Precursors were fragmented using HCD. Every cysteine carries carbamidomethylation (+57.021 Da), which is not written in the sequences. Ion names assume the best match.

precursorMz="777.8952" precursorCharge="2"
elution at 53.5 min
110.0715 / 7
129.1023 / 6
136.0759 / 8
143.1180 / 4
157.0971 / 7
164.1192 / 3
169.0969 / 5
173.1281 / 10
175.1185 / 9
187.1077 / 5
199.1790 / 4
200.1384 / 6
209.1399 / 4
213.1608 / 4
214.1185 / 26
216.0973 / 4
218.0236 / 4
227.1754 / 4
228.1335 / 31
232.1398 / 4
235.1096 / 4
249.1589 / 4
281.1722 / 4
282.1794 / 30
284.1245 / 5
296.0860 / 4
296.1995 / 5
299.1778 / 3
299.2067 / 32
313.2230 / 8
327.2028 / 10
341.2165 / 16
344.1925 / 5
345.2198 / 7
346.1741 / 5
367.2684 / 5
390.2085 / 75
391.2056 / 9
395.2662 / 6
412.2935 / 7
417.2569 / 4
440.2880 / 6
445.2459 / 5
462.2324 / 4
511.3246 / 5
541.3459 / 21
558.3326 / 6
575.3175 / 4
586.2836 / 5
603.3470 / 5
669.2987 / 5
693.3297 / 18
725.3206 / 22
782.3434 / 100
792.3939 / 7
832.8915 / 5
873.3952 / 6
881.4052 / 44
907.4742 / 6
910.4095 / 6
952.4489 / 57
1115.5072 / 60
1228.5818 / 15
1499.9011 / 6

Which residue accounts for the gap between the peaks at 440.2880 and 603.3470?
Spacing 163.0590 -> tyrosine (Y), residue mass 163.0633.

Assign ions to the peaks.
y8 (782.34), y4 (390.21), y11 (1115.51), y10 (952.45), y9 (881.41), a4 (299.21), int GGL (228.13), b3 (214.12), y7 (725.32), int GGLL (341.22), y12 (1228.58), b4 (327.20), y1 (175.12), Imm-Y (136.08), a5 (412.29), b2 (157.10), a2 (129.10), b5 (440.29), b6 (603.35), int GAS (216.10), int LL (227.18), int YA (235.11), int LL-CO (199.18)

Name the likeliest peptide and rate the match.
VGGLLYAVGGYDGASR
Match probability: 99%

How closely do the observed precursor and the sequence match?
Theoretical m/z = 777.8992, thus error = -5.1 ppm.

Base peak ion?
Peak at m/z 782.3434, assigned y8: the last 8 residues (GGYDGASR), charge 1+.

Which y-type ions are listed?
y1, y4, y7, y8, y9, y10, y11 and y12.